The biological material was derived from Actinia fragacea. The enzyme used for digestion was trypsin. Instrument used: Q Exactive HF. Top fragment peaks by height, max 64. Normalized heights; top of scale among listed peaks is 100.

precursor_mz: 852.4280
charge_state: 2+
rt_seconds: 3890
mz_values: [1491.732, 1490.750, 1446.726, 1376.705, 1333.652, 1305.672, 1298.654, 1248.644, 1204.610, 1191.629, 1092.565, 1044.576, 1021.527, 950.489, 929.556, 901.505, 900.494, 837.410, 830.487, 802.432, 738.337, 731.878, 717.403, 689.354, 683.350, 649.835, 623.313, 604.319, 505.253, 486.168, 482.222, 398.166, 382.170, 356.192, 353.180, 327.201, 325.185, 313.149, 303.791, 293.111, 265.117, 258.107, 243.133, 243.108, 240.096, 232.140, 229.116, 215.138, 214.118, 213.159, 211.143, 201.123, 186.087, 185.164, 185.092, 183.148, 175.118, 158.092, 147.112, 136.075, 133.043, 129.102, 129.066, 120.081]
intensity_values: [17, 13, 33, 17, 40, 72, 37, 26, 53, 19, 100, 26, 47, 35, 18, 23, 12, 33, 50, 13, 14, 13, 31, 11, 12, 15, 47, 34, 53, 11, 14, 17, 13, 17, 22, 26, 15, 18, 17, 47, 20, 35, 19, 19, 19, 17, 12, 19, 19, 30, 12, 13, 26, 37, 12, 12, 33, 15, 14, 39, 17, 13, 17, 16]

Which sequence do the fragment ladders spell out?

In neutral form, the 2+ precursor at m/z 852.4280 has a mass of 1702.841 Da.

We read the y series from the C-terminus, starting from water plus a proton (19.018):
y1 175.118: +156.100 = R
y2 232.140: +57.022 = G
y4 505.253: +273.113 = perhaps C(+57.02) + L/I, or S + W (order unknown)
y5 604.319: +99.066 = V
y6 717.403: +113.084 = L/I
y7 830.487: +113.084 = L/I
y8 929.556: +99.069 = V
y9 1044.576: +115.020 = D
y10 1204.610: +160.034 = C(+57.02)
y11 1333.652: +129.042 = E
y12 1446.726: +113.074 = L/I
MH+ exceeds the last y ion by 257.12, corresponding to perhaps A + W, or E + K (order unknown)

Sequence with mass gaps: (257.12 Da)LEC[Carbamidomethyl]DVLLV(273.113 Da)GR. L stands for leucine or isoleucine, which have the same mass.

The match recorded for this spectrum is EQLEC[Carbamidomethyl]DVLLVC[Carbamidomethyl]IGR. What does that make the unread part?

257.12 Da is EQ, whose residues add up to 257.101.
273.113 Da is C[Carbamidomethyl]I, whose residues add up to 273.115.
Total: 1702.838 Da calculated, 1702.841 Da from the precursor.

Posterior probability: 0.99
Assigned peaks:
ion	m/z
immonium C(cam)	133.043
y1-NH3+	158.092
y1+	175.118
y2+	232.140
b2-H2O+	240.096
b2+	258.107
b3-H2O+	353.180
b4-H2O+	482.222
y4+	505.253
y5+	604.319
y6+	717.403
y7+	830.487
y8+	929.556
y9+	1044.576
y10+	1204.610
y11+	1333.652
y12+	1446.726